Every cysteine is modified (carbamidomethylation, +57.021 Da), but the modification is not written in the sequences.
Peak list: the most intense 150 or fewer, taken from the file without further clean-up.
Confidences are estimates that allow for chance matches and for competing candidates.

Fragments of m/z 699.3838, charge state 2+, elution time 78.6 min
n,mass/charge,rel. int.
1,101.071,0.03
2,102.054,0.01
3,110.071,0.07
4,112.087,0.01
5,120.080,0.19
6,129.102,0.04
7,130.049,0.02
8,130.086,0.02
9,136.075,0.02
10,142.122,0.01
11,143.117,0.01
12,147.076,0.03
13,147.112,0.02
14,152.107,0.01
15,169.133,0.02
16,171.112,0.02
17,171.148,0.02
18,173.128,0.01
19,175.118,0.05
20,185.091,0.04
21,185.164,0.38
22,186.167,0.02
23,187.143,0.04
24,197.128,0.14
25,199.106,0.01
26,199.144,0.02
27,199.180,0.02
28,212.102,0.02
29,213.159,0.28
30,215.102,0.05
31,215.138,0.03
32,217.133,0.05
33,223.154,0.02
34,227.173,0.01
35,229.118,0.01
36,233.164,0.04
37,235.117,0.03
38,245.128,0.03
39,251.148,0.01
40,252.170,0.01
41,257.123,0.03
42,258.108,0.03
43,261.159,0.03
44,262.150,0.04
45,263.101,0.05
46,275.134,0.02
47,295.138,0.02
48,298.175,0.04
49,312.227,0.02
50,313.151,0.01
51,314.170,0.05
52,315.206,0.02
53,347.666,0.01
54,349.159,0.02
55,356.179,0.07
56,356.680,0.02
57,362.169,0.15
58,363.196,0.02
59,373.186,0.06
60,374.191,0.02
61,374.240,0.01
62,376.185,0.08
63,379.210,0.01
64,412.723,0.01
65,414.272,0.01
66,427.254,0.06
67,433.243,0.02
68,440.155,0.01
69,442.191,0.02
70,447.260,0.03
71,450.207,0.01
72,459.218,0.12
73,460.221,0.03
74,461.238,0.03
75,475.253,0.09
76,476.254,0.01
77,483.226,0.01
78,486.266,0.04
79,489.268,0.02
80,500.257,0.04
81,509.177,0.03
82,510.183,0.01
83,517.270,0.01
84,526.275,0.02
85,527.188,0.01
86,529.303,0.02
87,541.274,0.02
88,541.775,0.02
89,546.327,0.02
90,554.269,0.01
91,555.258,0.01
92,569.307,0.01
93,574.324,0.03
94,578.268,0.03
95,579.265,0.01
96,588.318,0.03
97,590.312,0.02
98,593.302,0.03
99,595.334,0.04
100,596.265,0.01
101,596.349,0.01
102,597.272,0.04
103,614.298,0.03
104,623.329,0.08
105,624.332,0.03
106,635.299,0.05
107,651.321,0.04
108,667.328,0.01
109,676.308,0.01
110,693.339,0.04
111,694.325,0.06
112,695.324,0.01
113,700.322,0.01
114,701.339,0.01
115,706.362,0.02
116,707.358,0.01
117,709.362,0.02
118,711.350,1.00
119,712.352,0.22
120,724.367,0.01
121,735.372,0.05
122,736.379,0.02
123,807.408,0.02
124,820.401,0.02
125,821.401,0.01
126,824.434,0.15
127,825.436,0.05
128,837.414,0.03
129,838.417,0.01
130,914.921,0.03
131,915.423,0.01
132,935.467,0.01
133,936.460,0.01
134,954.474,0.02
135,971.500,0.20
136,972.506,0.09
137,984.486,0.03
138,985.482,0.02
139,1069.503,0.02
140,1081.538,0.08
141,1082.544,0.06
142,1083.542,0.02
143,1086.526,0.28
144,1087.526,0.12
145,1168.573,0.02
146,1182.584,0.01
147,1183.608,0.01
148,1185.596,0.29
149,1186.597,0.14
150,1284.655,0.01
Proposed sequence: LVVDFIPNHTSR 90%
Mods: none
Mass error: +4.8 ppm
Matched intensity: 68%
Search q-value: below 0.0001
Measured neutral mass: 1396.753 Da
Stretches of unproven order: none
Matched peaks:
y1: 175.118
y2: 262.150
y3: 363.196
y4: 500.257
y5: 614.298
y6: 711.350
y6++: 356.179
y7: 824.434
y7++: 412.723
y8: 971.500
y9: 1086.526
y10: 1185.596
y10++: 593.302
y11: 1284.655
b2: 213.159
b3: 312.227
b4: 427.254
b5: 574.324
y4-NH3: 483.226
y5-NH3: 597.272
y6-H2O: 693.339
y6-NH3: 694.325
y6-NH3++: 347.666
y7-NH3: 807.408
y8-NH3: 954.474
y9-NH3: 1069.503
y10-NH3: 1168.573
a2: 185.164
a5: 546.327
VV-CO internal: 171.148
VV internal: 199.144
PN internal: 212.102
VD internal: 215.102
FI-CO internal: 233.164
FI internal: 261.159
DF internal: 263.101
VVD internal: 314.170
PNH internal: 349.159
VDF internal: 362.169
DFI internal: 376.185
PNHT internal: 450.207
VVDF internal: 461.238
VDFI internal: 475.253
Imm-H: 110.071
Imm-R-NH3: 112.087
Imm-F: 120.080
a2 13C: 186.167
y6++ 13C: 356.680
VDFI internal 13C: 476.254
y6-NH3 13C: 695.324
y6 13C: 712.352
y7 13C: 825.436
y8 13C: 972.506
y9 13C: 1087.526
y10 13C: 1186.597

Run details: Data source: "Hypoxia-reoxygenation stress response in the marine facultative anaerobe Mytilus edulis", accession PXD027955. Organism: Mytilus edulis. Enzymatic digestion was performed using trypsin. Source instrument: Q Exactive.